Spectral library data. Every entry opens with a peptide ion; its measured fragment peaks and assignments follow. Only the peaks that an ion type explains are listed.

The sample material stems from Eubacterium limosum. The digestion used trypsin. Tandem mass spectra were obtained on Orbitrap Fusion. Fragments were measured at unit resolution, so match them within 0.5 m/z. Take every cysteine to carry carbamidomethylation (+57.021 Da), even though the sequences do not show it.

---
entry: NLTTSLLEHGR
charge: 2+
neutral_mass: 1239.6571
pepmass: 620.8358
mz: [200.23, 228.22, 369.22, 498.29, 507.44, 563.87, 594.31, 595.29, 611.65, 724.41, 811.49, 812.53, 855.54, 912.52, 913.65, 1013.61, 1014.71]
intensity: [85, 115, 164, 264, 393, 84, 548, 178, 1000, 147, 248, 96, 105, 296, 106, 349, 90]
annotation: ["a2+", "b2+", "y3+", "y4+", "y9++", "y10++", "y5-NH3+", "y5-NH3+ 13C", "p-H2O++", "y6+", "y7+", "y7+ 13C", "b8-NH3+", "y8+", "y8+ 13C", "y9+", "y9+ 13C"]
Match probability: 0.99

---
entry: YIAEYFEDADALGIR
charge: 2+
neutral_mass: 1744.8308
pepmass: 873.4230
mz: [345.25, 458.38, 529.33, 640.29, 644.48, 715.40, 735.59, 830.47, 831.53, 864.68, 916.46, 959.60, 960.57, 1102.51, 1106.64, 1107.61, 1217.62, 1269.63, 1270.62, 1288.60, 1398.76, 1401.61, 1402.66, 1469.71, 1470.78, 1571.78]
intensity: [432, 279, 234, 211, 303, 209, 228, 396, 218, 252, 218, 513, 194, 194, 1000, 300, 197, 635, 396, 252, 206, 536, 203, 379, 203, 212]
annotation: ["y3+", "y4+", "y5+", "b5+", "y6+", "y7+", "y13++", "y8+", "y8+ 13C", "p-H2O++", "b7+", "y9+", "y9+ 13C", "b9+", "y10+", "y10+ 13C", "b10+", "y11+", "y11+ 13C", "b11+", "y12+", "b12+", "b12+ 13C", "y13+", "y13+ 13C", "b14+"]
Match probability: 0.99

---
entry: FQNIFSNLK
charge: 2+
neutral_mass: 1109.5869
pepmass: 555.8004
mz: [259.12, 276.20, 374.24, 390.20, 461.35, 486.31, 503.34, 547.08, 608.38, 609.27, 632.49, 721.51, 835.46, 836.54]
intensity: [136, 406, 69, 79, 137, 66, 128, 441, 432, 187, 78, 93, 1000, 272]
annotation: ["b2-NH3+", "b2+", "y3+", "b3+", "y4+", "b4-NH3+", "b4+", "p-H2O++", "y5+", "y5+ 13C", "b5-H2O+", "y6+", "y7+", "y7+ 13C"]
Match probability: 0.99